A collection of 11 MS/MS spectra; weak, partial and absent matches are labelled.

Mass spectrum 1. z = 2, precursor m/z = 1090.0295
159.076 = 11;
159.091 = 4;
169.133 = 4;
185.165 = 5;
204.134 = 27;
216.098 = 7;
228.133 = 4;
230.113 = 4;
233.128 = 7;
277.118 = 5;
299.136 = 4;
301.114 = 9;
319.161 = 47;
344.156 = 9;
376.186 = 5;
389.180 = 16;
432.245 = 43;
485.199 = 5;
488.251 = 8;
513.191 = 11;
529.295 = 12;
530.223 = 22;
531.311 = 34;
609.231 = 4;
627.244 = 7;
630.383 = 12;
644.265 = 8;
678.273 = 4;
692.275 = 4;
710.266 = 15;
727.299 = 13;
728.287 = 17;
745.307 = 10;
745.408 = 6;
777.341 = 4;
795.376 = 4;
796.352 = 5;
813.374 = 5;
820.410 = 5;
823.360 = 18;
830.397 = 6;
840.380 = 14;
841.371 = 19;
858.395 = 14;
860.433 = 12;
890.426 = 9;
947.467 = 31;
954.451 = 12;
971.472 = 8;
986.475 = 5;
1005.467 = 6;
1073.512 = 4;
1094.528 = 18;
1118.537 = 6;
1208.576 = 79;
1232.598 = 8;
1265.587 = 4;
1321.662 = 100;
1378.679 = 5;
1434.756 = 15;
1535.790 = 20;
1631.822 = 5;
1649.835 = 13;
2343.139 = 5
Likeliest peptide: TGANE[+57.0215]NTIINFSDDVVIDGK
Probability correct: 75%
Competing matches: none of these, 25%
Observed mass: 2178.044 Da
What each peak is:
m/z 204.134: y2
m/z 319.161: y3
m/z 432.245: y4
m/z 531.311: y5
m/z 630.383: y6
m/z 745.408: y7
m/z 860.433: y8
m/z 947.467: y9
m/z 1094.528: y10
m/z 1208.576: y11
m/z 1321.662: y12
m/z 1434.756: y13
m/z 1535.790: y14
m/z 1649.835: y15
m/z 159.076: b2
m/z 230.113: b3
m/z 344.156: b4
m/z 530.223: b5
m/z 644.265: b6
m/z 745.307: b7
m/z 858.395: b8
m/z 971.472: b9
m/z 1232.598: b11
m/z 1631.822: y15-H2O
m/z 513.191: b5-NH3
m/z 727.299: b7-H2O
m/z 728.287: b7-NH3
m/z 840.380: b8-H2O
m/z 841.371: b8-NH3
m/z 954.451: b9-NH3
m/z 830.397: a8
m/z 216.098: internal NT
m/z 228.133: internal IN
m/z 301.114: internal NE[+57.0215]

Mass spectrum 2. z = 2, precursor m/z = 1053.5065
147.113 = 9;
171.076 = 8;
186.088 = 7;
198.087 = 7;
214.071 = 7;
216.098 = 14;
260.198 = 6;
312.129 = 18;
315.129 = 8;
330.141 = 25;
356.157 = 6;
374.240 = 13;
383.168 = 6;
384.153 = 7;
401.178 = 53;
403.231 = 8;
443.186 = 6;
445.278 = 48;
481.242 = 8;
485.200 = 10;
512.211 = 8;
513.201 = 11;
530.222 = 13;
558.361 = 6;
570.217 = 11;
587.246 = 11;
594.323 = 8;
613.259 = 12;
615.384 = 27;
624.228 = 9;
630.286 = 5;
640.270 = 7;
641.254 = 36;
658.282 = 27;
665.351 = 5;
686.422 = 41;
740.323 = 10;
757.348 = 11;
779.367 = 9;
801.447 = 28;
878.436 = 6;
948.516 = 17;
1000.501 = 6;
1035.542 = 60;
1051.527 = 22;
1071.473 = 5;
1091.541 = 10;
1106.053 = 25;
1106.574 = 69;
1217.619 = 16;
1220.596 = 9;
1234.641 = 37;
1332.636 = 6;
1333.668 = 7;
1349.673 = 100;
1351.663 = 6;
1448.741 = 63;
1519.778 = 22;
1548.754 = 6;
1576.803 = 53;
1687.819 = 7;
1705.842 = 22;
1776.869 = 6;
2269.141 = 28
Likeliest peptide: none found
Observed mass: 2104.998 Da

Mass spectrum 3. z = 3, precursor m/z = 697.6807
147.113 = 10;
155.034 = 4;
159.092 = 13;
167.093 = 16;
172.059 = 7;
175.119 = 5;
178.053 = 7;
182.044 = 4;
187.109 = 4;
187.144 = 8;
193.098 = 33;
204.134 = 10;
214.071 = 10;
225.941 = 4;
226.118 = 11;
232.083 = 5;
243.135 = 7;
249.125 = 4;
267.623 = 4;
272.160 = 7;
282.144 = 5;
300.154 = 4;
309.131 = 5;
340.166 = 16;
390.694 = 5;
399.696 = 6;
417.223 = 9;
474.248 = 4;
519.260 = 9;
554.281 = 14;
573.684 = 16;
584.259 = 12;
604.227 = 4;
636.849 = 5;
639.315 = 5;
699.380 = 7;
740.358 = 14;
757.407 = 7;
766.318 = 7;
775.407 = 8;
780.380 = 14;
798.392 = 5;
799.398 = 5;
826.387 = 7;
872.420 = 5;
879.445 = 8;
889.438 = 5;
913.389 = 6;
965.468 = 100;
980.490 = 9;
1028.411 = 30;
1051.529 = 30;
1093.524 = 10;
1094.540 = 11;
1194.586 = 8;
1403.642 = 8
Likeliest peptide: H[+57.0215]NFQLTVTGAPQWHNQR
Probability correct: 40%
Competing matches: [+57.0215]-HNFQLTVTGAPQWHNQR, 30%; none of these, 30%
Observed mass: 2090.020 Da
What each peak is for the first candidate:
m/z 175.119: y1
m/z 417.223: y3
m/z 554.281: y4
m/z 740.358: y5
m/z 965.468: y7
m/z 1093.524: y9
m/z 1194.586: y10
m/z 309.131: b2
m/z 584.259: b4
m/z 798.392: b6
m/z 399.696: b6++
m/z 340.166: b5-H2O++
m/z 780.380: b6-H2O
m/z 390.694: b6-H2O++
m/z 879.445: b7-H2O
m/z 980.490: b8-H2O
m/z 519.260: b9-H2O++
m/z 167.093: a1
m/z 226.118: internal PQ
m/z 159.092: imm. W
m/z 799.398: b6 iso1

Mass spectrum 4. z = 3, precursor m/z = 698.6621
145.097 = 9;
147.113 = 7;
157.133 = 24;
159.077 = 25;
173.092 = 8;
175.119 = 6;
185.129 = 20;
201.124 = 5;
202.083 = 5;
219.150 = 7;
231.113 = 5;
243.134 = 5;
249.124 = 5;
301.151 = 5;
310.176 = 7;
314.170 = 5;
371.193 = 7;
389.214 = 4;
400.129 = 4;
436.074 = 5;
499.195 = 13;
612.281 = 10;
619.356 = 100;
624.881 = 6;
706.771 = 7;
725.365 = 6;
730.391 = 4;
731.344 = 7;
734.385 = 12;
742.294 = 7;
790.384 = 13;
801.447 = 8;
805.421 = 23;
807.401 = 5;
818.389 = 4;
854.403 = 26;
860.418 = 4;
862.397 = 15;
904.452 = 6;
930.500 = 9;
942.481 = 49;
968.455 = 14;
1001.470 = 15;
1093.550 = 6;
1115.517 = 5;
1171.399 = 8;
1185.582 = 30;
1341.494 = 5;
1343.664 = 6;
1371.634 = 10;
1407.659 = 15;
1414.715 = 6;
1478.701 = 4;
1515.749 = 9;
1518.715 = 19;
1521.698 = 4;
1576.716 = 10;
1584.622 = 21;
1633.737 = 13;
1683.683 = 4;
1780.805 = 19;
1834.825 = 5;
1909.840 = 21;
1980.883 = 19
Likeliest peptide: LAE[+57.0215]FDFEGWHADPYIAR
Probability correct: 70%
Competing matches: none of these, 30%
Observed mass: 2092.964 Da
What each peak is:
m/z 175.119: y1
m/z 619.356: y5
m/z 734.385: y6
m/z 805.421: y7
m/z 942.481: y8
m/z 1185.582: y10
m/z 731.344: y12++
m/z 1576.716: y13
m/z 862.397: y14++
m/z 1909.840: y15
m/z 1980.883: y16
m/z 185.129: b2
m/z 371.193: b3
m/z 157.133: a2

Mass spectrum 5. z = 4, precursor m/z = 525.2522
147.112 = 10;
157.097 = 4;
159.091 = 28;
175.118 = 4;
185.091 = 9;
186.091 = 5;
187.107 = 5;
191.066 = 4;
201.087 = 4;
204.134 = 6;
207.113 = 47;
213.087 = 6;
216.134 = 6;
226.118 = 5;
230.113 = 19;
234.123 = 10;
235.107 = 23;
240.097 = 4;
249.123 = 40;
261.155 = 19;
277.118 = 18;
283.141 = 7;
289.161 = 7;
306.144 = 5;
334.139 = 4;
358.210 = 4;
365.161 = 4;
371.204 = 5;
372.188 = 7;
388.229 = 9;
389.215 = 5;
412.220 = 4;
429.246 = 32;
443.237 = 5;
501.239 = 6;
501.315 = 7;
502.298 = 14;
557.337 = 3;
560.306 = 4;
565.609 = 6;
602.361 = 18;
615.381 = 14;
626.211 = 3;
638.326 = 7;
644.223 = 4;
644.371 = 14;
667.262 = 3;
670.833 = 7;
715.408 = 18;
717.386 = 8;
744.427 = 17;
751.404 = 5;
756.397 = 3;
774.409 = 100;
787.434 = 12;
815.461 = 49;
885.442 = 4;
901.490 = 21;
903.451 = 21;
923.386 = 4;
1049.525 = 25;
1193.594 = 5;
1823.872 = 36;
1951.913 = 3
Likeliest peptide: AEQE[+57.0215]DKFYEWASKPANK
Probability correct: 30%
Competing matches: AEQED[+57.0215]KFYEWASKPANK, 30%; AEQEDK[+57.0215]FYEWASKPANK, 10%; none of these, 30%
Observed mass: 2096.980 Da
What each peak is for the first candidate:
m/z 147.112: y1
m/z 261.155: y2
m/z 429.246: y4
m/z 557.337: y5
m/z 644.371: y6
m/z 715.408: y7
m/z 358.210: y7++
m/z 901.490: y8
m/z 1193.594: y10
m/z 670.833: y11++
m/z 885.442: y14++
m/z 201.087: b2
m/z 1951.913: b16
m/z 412.220: y4-NH3
m/z 283.141: internal PAN
m/z 159.091: imm. W

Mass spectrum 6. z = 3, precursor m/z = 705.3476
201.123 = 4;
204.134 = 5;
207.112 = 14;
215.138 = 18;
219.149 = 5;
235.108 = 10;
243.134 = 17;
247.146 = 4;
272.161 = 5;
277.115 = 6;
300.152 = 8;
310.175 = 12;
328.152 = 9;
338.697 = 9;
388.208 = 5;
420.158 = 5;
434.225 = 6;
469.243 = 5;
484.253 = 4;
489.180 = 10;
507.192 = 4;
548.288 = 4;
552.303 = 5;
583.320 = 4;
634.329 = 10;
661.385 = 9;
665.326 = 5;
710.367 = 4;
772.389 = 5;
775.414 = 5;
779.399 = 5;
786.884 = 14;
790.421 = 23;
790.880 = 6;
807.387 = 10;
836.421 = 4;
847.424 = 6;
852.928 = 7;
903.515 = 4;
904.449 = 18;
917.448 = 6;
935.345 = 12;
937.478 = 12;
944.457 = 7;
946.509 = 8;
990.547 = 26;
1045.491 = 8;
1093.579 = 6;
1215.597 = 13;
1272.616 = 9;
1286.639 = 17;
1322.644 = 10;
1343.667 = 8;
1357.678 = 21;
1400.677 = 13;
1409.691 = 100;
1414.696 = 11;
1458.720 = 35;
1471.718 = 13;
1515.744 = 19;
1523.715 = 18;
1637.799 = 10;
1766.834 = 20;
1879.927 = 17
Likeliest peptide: SFIEISDDKED[+57.0215]AINYLGK
Probability correct: 10%
Competing matches: SFIEISDDKE[+57.0215]DAINYLGK, 10%; SFIEISDD[+57.0215]KEDAINYLGK, 5%; none of these, 75%
Observed mass: 2113.021 Da
What each peak is for the first candidate:
m/z 204.134: y2
m/z 1322.644: y11
m/z 1637.799: y14
m/z 1766.834: y15
m/z 1879.927: y16
m/z 235.108: b2
m/z 207.112: a2

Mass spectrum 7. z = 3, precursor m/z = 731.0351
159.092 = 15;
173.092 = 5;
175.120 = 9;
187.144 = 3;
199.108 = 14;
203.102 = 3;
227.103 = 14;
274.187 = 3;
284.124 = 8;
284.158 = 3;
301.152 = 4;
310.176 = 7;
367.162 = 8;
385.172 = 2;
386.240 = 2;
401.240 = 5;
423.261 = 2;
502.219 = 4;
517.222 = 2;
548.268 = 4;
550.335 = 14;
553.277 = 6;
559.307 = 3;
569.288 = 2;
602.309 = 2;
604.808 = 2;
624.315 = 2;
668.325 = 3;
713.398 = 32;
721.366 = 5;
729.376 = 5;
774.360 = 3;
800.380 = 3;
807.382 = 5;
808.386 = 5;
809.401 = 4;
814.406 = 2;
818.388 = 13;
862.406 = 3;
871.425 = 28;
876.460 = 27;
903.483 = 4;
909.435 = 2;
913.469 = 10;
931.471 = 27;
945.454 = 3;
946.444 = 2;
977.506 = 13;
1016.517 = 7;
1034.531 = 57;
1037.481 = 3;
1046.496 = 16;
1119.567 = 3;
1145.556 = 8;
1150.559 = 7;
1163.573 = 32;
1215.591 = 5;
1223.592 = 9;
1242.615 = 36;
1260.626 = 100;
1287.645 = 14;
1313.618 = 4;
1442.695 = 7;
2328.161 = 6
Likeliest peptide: TTVKESN[+0.9840]GLPEGTYYYIVR
Probability correct: 95%
Competing matches: none in contention
Modified residues: deamidation on N7; Molecular formula: C99H151N23O33; Calculated monoisotopic mass: 2190.0845 Da; Share of listed intensity explained: 68%; Bond coverage: 12 of 18; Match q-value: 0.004; Observed mass: 2190.083 Da
What each peak is:
m/z 175.120: y1
m/z 274.187: y2
m/z 550.335: y4
m/z 713.398: y5
m/z 876.460: y6
m/z 977.506: y7
m/z 1034.531: y8
m/z 1163.573: y9
m/z 1260.626: y10
m/z 203.102: b2
m/z 559.307: b5
m/z 818.388: b8
m/z 931.471: b9
m/z 1016.517: y8-H2O
m/z 1145.556: y9-H2O
m/z 1242.615: y10-H2O
m/z 808.386: y14-NH3++
m/z 284.158: b3-H2O
m/z 800.380: b8-H2O
m/z 913.469: b9-H2O
m/z 903.483: a9
m/z 199.108: internal PE-CO
m/z 227.103: internal PE
m/z 284.124: internal PEG
m/z 385.172: internal PEGT

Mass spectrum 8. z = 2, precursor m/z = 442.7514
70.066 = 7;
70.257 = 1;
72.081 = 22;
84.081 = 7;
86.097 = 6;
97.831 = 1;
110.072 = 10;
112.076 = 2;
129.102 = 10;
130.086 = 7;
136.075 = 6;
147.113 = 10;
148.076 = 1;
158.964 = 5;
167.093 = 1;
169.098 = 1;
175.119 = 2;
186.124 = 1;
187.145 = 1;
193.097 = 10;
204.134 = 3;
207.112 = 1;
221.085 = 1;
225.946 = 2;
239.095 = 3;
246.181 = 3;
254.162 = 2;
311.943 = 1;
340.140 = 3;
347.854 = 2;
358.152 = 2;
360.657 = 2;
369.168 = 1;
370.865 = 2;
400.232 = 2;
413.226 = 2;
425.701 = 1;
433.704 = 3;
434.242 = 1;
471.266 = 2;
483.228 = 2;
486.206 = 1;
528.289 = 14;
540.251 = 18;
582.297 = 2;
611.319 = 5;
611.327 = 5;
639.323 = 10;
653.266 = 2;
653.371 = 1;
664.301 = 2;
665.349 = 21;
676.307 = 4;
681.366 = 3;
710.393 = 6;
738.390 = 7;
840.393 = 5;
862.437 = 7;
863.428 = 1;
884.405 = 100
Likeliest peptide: RPND[+57.0215]VVK
Probability correct: 45%
Competing matches: none of these, 55%
Observed mass: 883.488 Da
What each peak is:
m/z 147.113: y1
m/z 246.181: y2
m/z 254.162: b2
m/z 540.251: b4
m/z 639.323: b5
m/z 738.390: b6
m/z 129.102: y1-H2O
m/z 130.086: y1-NH3
m/z 611.327: a5
m/z 710.393: a6
m/z 434.242: precursor-NH3++
m/z 70.066: imm. P
m/z 72.081: imm. V
m/z 84.081: imm. K-NH3

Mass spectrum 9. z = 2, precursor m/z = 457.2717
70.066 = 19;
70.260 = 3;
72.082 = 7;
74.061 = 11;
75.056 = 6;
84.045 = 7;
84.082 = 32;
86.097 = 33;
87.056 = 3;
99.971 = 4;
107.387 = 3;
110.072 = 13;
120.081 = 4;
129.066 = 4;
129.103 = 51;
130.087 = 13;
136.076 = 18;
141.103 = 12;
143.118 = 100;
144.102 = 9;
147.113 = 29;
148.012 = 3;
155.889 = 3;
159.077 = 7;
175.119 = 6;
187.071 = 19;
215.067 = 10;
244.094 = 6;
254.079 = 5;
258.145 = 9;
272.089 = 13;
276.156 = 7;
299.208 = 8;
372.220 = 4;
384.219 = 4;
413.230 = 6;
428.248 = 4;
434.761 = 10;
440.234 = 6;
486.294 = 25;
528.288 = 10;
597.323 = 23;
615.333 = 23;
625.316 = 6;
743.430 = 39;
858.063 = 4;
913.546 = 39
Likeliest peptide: [+57.0215]-IKEPIEK
Probability correct: 85%
Competing matches: none of these, 15%
Modified residues: carbamidomethylation on the N-terminus; Molecular formula: C41H72N10O13; Calculated monoisotopic mass: 912.5280 Da; Share of listed intensity explained: 63%; Bond coverage: 5 of 6; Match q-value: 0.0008; Observed mass: 912.529 Da
What each peak is:
m/z 147.113: y1
m/z 276.156: y2
m/z 486.294: y4
m/z 615.333: y5
m/z 743.430: y6
m/z 372.220: y6++
m/z 299.208: b2
m/z 428.248: b3
m/z 384.219: b6++
m/z 129.103: y1-H2O
m/z 130.087: y1-NH3
m/z 258.145: y2-H2O
m/z 597.323: y5-H2O
m/z 143.118: a1
m/z 70.066: imm. P
m/z 84.045: imm. E-H2O
m/z 84.082: imm. K-NH3
m/z 86.097: imm. L/I

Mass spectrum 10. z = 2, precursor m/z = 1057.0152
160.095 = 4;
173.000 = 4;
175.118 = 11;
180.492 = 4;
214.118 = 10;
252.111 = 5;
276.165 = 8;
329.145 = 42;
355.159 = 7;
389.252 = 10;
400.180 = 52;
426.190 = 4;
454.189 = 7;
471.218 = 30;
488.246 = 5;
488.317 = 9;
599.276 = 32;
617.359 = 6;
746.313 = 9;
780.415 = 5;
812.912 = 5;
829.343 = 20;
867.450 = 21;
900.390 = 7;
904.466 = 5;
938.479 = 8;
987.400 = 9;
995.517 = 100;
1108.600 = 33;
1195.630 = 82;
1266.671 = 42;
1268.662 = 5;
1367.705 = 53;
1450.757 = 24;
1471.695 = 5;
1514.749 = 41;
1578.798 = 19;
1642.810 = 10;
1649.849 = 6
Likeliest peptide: [+57.0215]-VGDAAQM[+15.9949]TASLGASYEVLTR
Probability correct: 65%
Competing matches: VGD[+57.0215]AAQM[+15.9949]TASLGASYEVLTR, 10%; none of these, 25%
Observed mass: 2112.016 Da
What each peak is for the first candidate:
m/z 175.118: y1
m/z 276.165: y2
m/z 389.252: y3
m/z 488.317: y4
m/z 617.359: y5
m/z 780.415: y6
m/z 867.450: y7
m/z 938.479: y8
m/z 995.517: y9
m/z 1108.600: y10
m/z 1195.630: y11
m/z 1266.671: y12
m/z 1367.705: y13
m/z 1514.749: y14
m/z 1642.810: y15
m/z 214.118: b2
m/z 329.145: b3
m/z 400.180: b4
m/z 471.218: b5
m/z 599.276: b6
m/z 746.313: b7
m/z 1450.757: y14-CH4SO
m/z 1578.798: y15-CH4SO
m/z 812.912: y15-H2O++
m/z 1649.849: y16-CH4SO
m/z 829.343: b8-H2O
m/z 900.390: b9-H2O

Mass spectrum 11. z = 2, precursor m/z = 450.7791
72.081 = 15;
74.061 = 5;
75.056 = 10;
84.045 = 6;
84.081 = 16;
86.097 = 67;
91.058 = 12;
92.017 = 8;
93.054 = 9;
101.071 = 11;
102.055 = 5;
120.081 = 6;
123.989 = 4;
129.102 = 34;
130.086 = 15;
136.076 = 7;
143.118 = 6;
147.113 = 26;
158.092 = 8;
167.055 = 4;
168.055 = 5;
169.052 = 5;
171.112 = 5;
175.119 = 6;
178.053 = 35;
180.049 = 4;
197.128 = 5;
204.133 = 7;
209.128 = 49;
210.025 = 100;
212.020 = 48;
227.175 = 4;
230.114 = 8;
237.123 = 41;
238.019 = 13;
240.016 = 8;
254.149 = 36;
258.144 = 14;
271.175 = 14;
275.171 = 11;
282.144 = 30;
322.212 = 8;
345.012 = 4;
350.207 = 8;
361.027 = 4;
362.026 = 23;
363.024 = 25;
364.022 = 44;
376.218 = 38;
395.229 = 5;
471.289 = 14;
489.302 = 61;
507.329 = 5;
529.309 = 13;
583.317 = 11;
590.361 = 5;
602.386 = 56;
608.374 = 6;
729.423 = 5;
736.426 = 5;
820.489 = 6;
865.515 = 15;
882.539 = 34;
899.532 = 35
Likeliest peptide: [+57.0215]-QLLLTQK
Probability correct: 45%
Competing matches: none of these, 55%
Observed mass: 899.544 Da
What each peak is:
m/z 147.113: y1
m/z 275.171: y2
m/z 376.218: y3
m/z 489.302: y4
m/z 602.386: y5
m/z 129.102: y1-H2O
m/z 130.086: y1-NH3
m/z 258.144: y2-NH3
m/z 471.289: y4-H2O
m/z 282.144: b2-NH3
m/z 395.229: b3-NH3
m/z 507.329: b4-H2O
m/z 608.374: b5-H2O
m/z 158.092: a1
m/z 271.175: a2
m/z 74.061: imm. T
m/z 84.045: imm. Q-NH3
m/z 84.081: imm. K-NH3
m/z 86.097: imm. L/I
m/z 101.071: imm. Q

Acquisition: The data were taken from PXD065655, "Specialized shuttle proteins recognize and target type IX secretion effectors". Sample: Flavobacterium johnsoniae. Protein digestion was performed with trypsin. Mass spectrometer: Q Exactive Plus. Where isotope peaks gave a fragment's charge, it was converted to its singly charged m/z.